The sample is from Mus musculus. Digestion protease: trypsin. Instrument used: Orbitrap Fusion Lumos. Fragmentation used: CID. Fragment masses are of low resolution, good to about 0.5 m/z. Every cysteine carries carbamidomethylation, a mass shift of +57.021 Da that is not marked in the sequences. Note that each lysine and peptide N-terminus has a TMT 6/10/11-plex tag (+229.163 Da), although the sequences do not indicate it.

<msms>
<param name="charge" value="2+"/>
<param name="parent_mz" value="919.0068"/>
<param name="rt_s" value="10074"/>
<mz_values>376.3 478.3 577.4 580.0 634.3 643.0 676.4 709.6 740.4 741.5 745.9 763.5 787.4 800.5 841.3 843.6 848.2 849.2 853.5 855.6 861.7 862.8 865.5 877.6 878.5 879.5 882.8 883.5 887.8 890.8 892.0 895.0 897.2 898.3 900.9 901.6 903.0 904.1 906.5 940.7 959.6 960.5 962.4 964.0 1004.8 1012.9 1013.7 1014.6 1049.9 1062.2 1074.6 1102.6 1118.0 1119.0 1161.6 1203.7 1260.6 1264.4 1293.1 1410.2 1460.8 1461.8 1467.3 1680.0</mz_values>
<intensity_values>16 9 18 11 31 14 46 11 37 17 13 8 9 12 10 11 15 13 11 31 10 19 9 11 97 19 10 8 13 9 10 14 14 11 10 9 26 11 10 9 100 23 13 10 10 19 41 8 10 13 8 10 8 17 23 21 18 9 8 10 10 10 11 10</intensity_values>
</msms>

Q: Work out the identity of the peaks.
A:
- y1 +K, 376.3
- y3 +EE, 634.3
- y6 +PLD, 959.6
- y7 +D, 1074.6
- y8 +S, 1161.6
- y9 +V, 1260.6
- y11 +TV, 1460.8
- b2 +FT, 478.3
- b3 +V, 577.4
- b4 +V, 676.4
- b5 +S, 763.5
- b6 +D, 878.5
- b9 +PLD, 1203.7
- b6 M+1, 879.5
- y6 M+1, 960.5

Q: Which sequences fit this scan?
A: FTVVSDPLDEEK
ID confidence: 0.99

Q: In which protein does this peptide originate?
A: X-linked retinitis pigmentosa GTPase regulator-interacting protein 1 (Rpgrip1, Q9EPQ2), residues 1254 to 1265.

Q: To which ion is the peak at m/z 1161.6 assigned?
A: Ion: y8. m/z: 1161.6. Corresponds to the last 8 residues (SDPLDEEK), charge 1+.

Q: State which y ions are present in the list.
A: y1, y3, y6, y7, y8, y9 and y11.

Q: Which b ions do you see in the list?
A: b2, b3, b4, b5, b6 and b9.